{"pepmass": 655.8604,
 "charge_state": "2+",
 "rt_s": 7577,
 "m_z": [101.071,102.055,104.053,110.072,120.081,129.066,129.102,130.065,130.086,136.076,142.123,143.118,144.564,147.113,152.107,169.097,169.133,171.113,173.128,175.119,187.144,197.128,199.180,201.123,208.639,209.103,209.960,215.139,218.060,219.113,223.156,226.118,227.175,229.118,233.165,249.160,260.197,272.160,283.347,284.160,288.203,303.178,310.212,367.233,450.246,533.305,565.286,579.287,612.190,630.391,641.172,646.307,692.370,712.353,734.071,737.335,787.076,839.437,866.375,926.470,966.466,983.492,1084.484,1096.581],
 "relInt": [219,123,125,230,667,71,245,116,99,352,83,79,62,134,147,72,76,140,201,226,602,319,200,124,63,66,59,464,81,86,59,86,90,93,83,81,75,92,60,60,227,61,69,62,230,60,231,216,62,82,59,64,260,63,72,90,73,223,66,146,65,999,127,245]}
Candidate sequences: {"LTIGSFLEFQR": "very strong"}
Mods: none
Theoretical neutral mass: 1309.7030 Da
Precursor mass error: +2.4 ppm
Bond coverage: 9 of 10
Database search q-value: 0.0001
Residues the ladder does not order: L1-T2
Peaks accounted for:
  175.119 y1
  303.178 y2
  450.246 y3
  579.287 y4
  692.370 y5
  839.437 y6
  926.470 y7
  983.492 y8
  1096.581 y9
  215.139 b2
  966.466 y8-NH3
  197.128 b2-H2O
  310.212 b3-H2O
  367.233 b4-H2O
  187.144 a2
  143.118 IG-CO internal
  171.113 IG internal
  272.160 TIG internal
  101.071 immonium Q
  102.055 immonium E
  120.081 immonium F

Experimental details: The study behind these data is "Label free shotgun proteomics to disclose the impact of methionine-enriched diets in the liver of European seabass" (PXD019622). The sample was obtained from Dicentrarchus labrax. Sample conditions: material: liver; time: 85 days of feeding. The digestion used trypsin. The mass spectrometer used for acquisition was Q Exactive.